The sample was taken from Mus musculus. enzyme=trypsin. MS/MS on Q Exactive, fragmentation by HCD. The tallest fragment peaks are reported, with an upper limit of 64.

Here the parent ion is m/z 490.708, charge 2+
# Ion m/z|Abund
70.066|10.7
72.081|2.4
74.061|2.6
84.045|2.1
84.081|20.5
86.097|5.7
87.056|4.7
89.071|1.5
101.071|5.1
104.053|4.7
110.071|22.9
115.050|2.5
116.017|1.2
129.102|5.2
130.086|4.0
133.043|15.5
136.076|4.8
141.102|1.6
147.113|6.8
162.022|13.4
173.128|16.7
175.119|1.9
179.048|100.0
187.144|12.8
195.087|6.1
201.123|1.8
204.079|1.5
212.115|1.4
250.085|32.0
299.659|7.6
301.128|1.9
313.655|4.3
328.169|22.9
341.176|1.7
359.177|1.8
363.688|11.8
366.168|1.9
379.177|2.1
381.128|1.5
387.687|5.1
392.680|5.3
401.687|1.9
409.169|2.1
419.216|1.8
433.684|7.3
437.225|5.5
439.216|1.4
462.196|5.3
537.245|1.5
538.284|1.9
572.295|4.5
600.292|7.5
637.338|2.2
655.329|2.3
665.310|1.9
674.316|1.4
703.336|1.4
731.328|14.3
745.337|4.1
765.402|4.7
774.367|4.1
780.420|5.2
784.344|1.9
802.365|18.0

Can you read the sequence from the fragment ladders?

The neutral mass of the precursor (m/z 490.708, 2+) is 979.401 Da.

Take water plus a proton (19.018) as the start and read the y series from the C-terminus:
y1 179.048: +160.030 = C(+57.02)
y2 250.085: +71.037 = A
y3 381.128: +131.043 = M
From the last y ion to the whole peptide (MH+): 599.28 = residues left unassigned

We read the b series from the N-terminus, starting from a proton (1.007):
b2 195.087: +194.080 = a gap, perhaps G + H
b? 437.225: +242.138 = a gap, perhaps E + L/I, or K + N
b? 600.292: +163.067 = Y
b? 731.328: +131.036 = M
b? 802.365: +71.037 = A
The last b ion falls 160.03 short of MH+ minus water, which corresponds to C(+57.02)

The steps fix [194.080 Da][242.138 Da]YMAC(+57.02), where a mass stands for residues that they leave open.

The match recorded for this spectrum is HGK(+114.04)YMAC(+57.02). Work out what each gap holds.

HG accounts for the 194.080 gap (calc. 194.080).
K(+114.04) accounts for the 242.138 gap (calc. 242.138).
Total: 979.400 Da calculated, 979.401 Da from the precursor.

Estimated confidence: very likely
Assignments:
104.053 Imm-M
110.071 Imm-H
133.043 Imm-C(cam)
136.076 Imm-Y
179.048 y1
195.087 b2
250.085 y2
366.168 b5^2
381.128 y3
392.680 b6-H2O^2
401.687 b6^2
419.216 b3-H2O
437.225 b3
537.245 internal-K(+114.04)YM
572.295 a4
600.292 b4
703.336 a5
731.328 b5
774.367 a6
802.365 b6